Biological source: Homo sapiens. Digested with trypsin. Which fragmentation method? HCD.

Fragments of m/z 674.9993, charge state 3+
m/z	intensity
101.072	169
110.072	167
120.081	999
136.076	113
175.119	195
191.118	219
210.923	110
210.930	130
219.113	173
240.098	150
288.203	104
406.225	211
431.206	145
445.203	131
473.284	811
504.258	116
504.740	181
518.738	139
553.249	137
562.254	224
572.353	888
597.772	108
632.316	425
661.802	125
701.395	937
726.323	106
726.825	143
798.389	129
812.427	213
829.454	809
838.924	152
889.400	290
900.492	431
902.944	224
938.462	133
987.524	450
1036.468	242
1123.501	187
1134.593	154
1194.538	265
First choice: FAERQPC[Carbamidomethyl]FSAQEVGQLR - 0.99
Modifications: carbamidomethylation on C7 | Elemental formula: C87H135N27O27S | Calculated mass: 2021.9741 Da | Precursor error: +1.0 ppm | Neutral mass: 2021.976 Da | Order not shown by the fragments: E3-R4, P6-C7, G14-Q15
Fragment assignments: [(175.12, "y1"), (288.20, "y2"), (473.28, "y4"), (572.35, "y5"), (701.40, "y6"), (829.45, "y7"), (900.49, "y8"), (987.52, "y9"), (1134.59, "y10"), (902.94, "y15++"), (938.46, "y16++"), (219.11, "b2"), (504.26, "b4"), (632.32, "b5"), (889.40, "b7"), (445.20, "b7++"), (1036.47, "b8"), (518.74, "b8++"), (1123.50, "b9"), (562.25, "b9++"), (1194.54, "b10"), (597.77, "b10++"), (661.80, "b11++"), (726.32, "b12++"), (812.43, "y7-NH3"), (406.23, "y7-H2O++"), (553.25, "b9-H2O++"), (191.12, "a2"), (101.07, "immonium Q"), (120.08, "immonium F"), (726.83, "b12++ M+1")]